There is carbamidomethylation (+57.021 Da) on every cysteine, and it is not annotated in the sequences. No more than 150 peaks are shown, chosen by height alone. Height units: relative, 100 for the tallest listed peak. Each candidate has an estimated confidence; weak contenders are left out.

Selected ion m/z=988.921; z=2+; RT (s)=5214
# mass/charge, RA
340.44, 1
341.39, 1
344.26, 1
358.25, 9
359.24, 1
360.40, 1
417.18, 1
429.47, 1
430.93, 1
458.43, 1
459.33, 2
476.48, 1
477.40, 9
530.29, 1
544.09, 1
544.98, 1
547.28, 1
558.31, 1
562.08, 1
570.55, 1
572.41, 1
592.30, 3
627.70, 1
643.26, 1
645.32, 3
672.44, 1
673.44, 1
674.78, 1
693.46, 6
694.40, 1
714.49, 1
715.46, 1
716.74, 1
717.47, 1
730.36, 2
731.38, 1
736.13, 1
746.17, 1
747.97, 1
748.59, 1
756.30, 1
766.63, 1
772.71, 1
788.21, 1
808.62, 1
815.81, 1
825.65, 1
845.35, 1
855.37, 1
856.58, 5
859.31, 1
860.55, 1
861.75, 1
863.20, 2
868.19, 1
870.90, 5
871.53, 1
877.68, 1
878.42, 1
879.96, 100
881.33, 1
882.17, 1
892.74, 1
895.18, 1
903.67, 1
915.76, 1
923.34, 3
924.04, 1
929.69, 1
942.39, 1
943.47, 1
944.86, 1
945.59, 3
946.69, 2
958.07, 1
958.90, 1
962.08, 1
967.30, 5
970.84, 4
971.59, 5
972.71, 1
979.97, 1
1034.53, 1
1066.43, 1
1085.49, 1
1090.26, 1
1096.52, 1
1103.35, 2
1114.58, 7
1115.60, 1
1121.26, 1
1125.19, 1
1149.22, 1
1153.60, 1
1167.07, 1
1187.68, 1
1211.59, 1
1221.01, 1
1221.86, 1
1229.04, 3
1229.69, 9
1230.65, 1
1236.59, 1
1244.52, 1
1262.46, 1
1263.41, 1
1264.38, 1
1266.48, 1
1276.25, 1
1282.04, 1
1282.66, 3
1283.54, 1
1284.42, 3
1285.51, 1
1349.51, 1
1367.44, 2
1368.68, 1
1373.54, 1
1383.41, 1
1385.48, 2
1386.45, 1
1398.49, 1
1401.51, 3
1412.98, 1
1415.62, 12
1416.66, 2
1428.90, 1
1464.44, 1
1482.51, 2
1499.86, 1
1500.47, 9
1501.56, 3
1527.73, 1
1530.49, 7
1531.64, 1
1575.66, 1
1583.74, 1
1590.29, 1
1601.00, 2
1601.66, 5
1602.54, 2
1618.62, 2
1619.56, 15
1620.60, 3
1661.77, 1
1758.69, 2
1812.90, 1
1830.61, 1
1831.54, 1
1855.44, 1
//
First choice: MSPMDWDEEYTDLPNK(+6) - 99%
Elemental formula: C79[13C]6H123N19O31S2; Explained intensity: 57%; Bonds covered: 10 of 15; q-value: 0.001; From protein: Phosphoacetylglucosamine mutase (PCM1, P38628); Precursor neutral mass: 1975.827 Da; Residues the ladder does not order: P3-M4, L13-K16
Explained peaks: {"477.40": "y4", "592.30": "y5", "693.46": "y6", "694.40": "y6 iso1", "856.58": "y7", "870.90": "y14-H2O 2+", "879.96": "y14 2+", "923.34": "y15 2+", "967.30": "y8-H2O", "1114.58": "y9", "1115.60": "y9 iso1", "1229.69": "y10", "1230.65": "y10 iso1", "1284.42": "b10", "1285.51": "b10 iso1", "1415.62": "y11", "1416.66": "y11 iso1", "1500.47": "b12", "1501.56": "b12 iso1", "1530.49": "y12", "1531.64": "y12 iso1"}

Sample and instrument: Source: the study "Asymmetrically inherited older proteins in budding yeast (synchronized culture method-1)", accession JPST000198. The sample analysed here came from Saccharomyces cerevisiae. Recorded for this sample: material: mother cells; treatment: alpha-factor synchronization; time: one cell cycle after G1 release; fraction: fraction 1. Cleavage enzyme: trypsin. Run on LTQ Orbitrap. Fragments were measured at unit resolution, so match them within 0.5 m/z.